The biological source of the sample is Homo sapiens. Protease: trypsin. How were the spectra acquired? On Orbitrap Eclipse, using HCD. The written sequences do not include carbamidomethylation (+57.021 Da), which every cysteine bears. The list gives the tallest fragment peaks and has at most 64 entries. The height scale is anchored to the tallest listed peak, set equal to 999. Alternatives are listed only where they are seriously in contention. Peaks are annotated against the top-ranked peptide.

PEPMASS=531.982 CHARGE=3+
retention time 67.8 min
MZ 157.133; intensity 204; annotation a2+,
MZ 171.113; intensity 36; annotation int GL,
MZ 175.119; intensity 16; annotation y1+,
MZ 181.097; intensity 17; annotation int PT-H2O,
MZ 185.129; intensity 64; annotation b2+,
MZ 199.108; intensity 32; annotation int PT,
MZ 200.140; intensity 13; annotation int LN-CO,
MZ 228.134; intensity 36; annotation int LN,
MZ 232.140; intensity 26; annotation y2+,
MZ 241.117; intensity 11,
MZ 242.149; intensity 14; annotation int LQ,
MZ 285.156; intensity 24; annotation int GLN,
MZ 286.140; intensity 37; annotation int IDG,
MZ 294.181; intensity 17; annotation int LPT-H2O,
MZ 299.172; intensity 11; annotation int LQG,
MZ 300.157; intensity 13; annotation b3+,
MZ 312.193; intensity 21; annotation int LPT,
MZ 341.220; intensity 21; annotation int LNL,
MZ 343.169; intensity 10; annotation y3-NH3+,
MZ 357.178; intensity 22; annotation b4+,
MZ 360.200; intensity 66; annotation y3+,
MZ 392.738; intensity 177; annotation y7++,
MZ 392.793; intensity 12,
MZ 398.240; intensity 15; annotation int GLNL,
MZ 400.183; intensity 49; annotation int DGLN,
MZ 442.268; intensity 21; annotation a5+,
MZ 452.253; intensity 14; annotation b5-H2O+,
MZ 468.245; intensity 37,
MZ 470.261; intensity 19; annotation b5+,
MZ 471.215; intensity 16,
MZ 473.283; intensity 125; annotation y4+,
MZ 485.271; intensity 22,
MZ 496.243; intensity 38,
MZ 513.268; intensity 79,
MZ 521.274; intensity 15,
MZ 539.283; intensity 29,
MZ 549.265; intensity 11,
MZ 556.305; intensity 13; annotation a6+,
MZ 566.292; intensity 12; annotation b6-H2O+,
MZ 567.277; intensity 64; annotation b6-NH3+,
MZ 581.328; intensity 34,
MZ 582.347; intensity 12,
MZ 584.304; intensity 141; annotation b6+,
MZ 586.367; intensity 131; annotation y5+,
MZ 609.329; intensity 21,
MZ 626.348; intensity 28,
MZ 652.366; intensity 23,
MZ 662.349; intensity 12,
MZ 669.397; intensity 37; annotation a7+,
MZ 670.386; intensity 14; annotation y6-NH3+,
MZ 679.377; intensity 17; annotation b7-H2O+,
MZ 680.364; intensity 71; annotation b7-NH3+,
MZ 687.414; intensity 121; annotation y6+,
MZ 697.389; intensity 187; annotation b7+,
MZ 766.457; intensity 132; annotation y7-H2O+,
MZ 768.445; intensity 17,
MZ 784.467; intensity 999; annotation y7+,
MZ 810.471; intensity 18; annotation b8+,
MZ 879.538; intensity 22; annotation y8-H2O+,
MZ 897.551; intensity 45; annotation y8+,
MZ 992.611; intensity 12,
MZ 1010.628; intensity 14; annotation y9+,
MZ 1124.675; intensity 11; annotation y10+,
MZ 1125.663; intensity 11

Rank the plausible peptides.
AIDGLNLLPTLLQGR
Confidence: almost certain

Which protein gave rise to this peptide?
N-acetylgalactosamine-6-sulfatase (GALNS, P34059), residues 362 to 376.

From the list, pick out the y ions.
y1, y2, y3, y4, y5, y6, y7, y8, y9 and y10.

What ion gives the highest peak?
Ion: y7+. m/z: 784.467. Corresponds to the last 7 residues (PTLLQGR), charge 1+.